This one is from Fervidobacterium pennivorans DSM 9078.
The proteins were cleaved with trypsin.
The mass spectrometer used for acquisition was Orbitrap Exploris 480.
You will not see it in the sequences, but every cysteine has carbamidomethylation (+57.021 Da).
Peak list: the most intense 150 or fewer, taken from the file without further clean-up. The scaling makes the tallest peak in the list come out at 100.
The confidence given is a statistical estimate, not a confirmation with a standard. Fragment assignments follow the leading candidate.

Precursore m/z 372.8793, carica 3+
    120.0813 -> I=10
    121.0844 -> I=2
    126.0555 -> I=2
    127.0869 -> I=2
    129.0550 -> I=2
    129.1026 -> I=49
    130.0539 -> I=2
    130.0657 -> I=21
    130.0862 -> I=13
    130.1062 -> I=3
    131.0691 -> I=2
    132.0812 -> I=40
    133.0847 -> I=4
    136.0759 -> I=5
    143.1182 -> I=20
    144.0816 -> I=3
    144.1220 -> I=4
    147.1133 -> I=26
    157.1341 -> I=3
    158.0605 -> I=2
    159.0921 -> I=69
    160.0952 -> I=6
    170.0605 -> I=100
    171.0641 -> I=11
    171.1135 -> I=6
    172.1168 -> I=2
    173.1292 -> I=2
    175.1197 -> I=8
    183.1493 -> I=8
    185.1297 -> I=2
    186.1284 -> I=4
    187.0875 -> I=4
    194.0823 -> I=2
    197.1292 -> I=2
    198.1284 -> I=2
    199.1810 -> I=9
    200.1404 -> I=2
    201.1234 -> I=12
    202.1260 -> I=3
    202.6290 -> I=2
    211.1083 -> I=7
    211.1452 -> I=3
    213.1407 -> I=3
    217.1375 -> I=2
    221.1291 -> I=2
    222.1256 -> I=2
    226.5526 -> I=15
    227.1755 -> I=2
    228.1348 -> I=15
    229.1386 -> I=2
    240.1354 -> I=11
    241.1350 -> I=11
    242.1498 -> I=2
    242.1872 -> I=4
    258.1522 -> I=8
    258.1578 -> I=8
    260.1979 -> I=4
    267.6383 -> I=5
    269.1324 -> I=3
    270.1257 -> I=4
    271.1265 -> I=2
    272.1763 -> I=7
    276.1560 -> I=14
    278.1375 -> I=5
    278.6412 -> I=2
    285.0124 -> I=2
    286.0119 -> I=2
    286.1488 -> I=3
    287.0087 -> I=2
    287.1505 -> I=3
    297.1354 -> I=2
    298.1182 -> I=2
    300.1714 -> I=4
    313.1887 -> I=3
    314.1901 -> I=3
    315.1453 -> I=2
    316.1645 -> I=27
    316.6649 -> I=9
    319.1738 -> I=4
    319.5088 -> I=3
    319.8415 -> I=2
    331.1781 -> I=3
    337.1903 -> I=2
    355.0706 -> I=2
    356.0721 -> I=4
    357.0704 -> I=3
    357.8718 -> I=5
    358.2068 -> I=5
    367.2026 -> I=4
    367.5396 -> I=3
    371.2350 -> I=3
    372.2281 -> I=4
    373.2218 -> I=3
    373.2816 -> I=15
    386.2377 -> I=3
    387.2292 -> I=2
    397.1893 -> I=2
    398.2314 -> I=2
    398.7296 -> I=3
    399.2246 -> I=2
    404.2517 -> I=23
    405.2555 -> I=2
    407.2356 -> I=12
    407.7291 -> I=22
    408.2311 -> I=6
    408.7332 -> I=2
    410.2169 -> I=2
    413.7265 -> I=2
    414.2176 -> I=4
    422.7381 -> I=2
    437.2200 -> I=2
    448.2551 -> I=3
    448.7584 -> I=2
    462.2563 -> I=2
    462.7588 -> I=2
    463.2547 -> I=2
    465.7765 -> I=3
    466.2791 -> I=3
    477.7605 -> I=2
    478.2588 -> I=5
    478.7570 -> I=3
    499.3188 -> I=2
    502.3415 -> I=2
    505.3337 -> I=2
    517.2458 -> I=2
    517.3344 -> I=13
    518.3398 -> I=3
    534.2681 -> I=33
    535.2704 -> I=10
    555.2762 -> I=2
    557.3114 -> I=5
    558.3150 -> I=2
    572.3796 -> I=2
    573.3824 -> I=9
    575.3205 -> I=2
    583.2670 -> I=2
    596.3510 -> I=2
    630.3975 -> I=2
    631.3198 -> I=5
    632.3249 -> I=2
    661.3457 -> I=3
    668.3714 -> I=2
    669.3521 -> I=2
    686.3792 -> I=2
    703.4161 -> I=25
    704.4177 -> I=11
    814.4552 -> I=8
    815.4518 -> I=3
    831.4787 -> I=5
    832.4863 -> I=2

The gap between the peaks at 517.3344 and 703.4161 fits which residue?
Between the peaks lies a gap of 186.0817, matching tryptophan (W), for which the residue mass is 186.0793.

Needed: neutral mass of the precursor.
Neutral mass: 1115.616 Da; formula: (m/z − 1.00728) × 3.

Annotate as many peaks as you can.
147.1133 (y1 +K) | 276.1560 (y2 +E) | 404.2517 (y3 +K) | 517.3344 (y4 +I) | 703.4161 (y5 +W) | 831.4787 (y6 +Q) | 465.7765 (y7++ +V) | 414.2176 (b3 +WVQ) | 129.1026 (y1-H2O) | 130.0862 (y1-NH3) | 386.2377 (y3-H2O) | 387.2292 (y3-NH3) | 814.4552 (y6-NH3) | 407.2356 (y6-H2O++) | 407.7291 (y6-NH3++) | 397.1893 (b3-NH3) | 583.2670 (b4-NH3) | 258.1578 (a2) | 367.2026 (precursor-NH3+++) | 557.3114 (internal WIKE) | 159.0921 (imm(W)) | 160.0952 (imm(W) isotope) | 367.5396 (precursor-NH3+++ isotope) | 405.2555 (y3 isotope) | 408.2311 (y6-NH3++ isotope) | 408.7332 (y6-NH3++ 2nd isotope) | 466.2791 (y7++ isotope) | 518.3398 (y4 isotope) | 558.3150 (internal WIKE isotope) | 704.4177 (y5 isotope) | 815.4518 (y6-NH3 isotope) | 832.4863 (y6 isotope)

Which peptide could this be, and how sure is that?
* WVQWIKEK (confident, 99%)

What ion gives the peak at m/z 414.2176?
The signal at m/z 414.2176 corresponds to b3, namely the first 3 residues (WVQ), charge 1+.